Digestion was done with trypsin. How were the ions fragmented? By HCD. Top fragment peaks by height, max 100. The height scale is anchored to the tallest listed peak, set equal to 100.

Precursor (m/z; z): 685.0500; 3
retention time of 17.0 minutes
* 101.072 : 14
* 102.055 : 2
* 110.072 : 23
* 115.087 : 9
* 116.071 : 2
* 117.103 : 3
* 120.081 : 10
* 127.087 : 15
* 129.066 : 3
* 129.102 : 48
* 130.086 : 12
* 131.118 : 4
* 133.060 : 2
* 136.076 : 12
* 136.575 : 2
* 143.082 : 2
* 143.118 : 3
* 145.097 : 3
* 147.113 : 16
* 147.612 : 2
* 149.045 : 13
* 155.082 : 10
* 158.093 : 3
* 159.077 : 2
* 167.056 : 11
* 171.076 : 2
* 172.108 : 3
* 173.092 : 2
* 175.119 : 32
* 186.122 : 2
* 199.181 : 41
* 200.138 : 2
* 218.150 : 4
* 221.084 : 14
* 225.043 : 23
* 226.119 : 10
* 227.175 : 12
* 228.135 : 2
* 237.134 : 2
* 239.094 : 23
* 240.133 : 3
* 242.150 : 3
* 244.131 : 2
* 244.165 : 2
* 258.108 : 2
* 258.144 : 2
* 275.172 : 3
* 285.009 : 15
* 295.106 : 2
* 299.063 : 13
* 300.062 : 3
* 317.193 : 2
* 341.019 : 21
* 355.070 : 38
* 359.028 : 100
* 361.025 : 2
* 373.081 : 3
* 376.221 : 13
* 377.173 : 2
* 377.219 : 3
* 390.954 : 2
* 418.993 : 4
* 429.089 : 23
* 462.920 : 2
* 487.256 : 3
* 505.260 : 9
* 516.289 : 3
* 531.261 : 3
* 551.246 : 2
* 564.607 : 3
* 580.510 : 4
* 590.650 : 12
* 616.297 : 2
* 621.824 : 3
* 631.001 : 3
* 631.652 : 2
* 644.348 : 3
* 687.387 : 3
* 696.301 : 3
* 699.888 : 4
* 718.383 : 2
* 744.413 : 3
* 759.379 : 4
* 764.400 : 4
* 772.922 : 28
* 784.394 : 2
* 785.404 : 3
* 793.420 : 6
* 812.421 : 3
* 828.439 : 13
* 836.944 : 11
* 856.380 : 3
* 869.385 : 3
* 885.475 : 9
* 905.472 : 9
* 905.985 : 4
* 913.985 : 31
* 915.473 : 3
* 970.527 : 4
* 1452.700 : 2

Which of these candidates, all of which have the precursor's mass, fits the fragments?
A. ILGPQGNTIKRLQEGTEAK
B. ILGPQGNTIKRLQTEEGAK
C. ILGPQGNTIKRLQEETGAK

Option: C; peptide: ILGPQGNTIKRLQEETGAK.

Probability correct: 99%
Fragment matches: 147.113 y1, 218.150 y2, 275.172 y3, 376.221 y4, 505.260 y5, 687.387 y12++, 744.413 y13++, 772.922 y14++, 836.944 y15++, 885.475 y16++, 590.650 y16+++, 913.985 y17++, 970.527 y18++, 227.175 b2, 129.102 y1-H2O, 130.086 y1-NH3, 200.138 y2-H2O, 258.144 y3-NH3, 487.256 y5-H2O, 244.131 y5-H2O++, 616.297 y6-H2O, 828.439 y15-NH3++, 905.472 y17-NH3++, 764.400 b8-NH3, 199.181 a2, 101.072 imm(Q), 102.055 imm(E)